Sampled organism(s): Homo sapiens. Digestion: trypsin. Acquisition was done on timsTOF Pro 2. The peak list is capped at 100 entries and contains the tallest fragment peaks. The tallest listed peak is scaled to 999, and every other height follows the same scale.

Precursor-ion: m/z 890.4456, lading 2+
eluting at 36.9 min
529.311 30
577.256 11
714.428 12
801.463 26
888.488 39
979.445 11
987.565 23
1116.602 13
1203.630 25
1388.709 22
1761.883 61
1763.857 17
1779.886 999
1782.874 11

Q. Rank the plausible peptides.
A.
* EYVNASEVSSGKPVSAR | 99%

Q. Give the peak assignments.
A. 529.311 y5 | 577.256 b5 | 714.428 y7 | 801.463 y8 | 888.488 y9 | 979.445 b9 | 987.565 y10 | 1116.602 y11 | 1203.630 y12 | 1388.709 y14 | 1779.886 prec